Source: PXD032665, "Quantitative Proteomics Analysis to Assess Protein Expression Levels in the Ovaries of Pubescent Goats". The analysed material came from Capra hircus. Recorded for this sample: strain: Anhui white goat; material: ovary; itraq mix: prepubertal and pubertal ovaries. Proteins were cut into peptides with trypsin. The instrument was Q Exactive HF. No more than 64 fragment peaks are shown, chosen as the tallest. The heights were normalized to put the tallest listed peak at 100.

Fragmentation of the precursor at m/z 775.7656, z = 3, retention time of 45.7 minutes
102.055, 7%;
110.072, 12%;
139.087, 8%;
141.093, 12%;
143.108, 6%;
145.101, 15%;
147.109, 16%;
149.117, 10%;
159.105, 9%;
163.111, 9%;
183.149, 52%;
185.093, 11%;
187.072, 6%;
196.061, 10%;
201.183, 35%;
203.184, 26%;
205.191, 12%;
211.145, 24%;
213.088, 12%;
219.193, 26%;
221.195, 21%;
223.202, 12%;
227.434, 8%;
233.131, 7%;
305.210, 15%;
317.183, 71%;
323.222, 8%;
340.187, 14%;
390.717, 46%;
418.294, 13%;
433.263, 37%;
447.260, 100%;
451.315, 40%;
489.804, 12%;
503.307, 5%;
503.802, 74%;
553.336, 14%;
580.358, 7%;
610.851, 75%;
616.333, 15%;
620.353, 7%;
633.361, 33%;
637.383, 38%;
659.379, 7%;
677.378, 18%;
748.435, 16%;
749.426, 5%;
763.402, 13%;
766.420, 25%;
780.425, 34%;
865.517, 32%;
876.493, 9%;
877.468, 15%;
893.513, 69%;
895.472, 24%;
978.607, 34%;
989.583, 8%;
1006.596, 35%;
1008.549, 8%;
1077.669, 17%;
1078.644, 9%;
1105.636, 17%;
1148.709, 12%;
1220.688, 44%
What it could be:
  [iTRAQ8plex]-RGDFLIVDPIEEGEK[iTRAQ8plex]	99%
Modified residues: an iTRAQ 8-plex tag on the N-terminus and an iTRAQ 8-plex tag on K15
Chemical formula: C90[13C]14H169N25[15N]2O32
Monoisotopic mass: 2324.2837 Da
Precursor error: -3.8 ppm
Matched intensity: 71%
Bonds covered: 12 of 14
From protein: Probable RNA-binding protein EIF1AD (EIF1AD, A0A8C2R0G5)
Position in protein: 114-128
Precursor neutral mass: 2324.275 Da
Residues whose order the peaks leave open: R1-D3
Fragment annotation: 102.055 imm. E; 183.149 internal PI-28; 185.093 internal DP-28; 187.072 internal EG; 211.145 internal PI; 213.088 internal DP; 305.210 intact tag; 317.183 b3(2+); 340.187 internal PIE; 390.717 b4(2+); 447.260 b5(2+); 451.315 y1; 503.802 b6(2+); 553.336 b7(2+); 580.358 y2; 610.851 b8(2+); 616.333 b3-17; 620.353 y3-17; 633.361 b3; 637.383 y3; 659.379 b9(2+); 763.402 b4-17; 766.420 y4; 780.425 b4; 865.517 a5; 876.493 b5-17; 877.468 y5-18; 893.513 b5; 895.472 y5; 978.607 a6; 989.583 b6-17; 1006.596 b6; 1008.549 y6; 1220.688 b8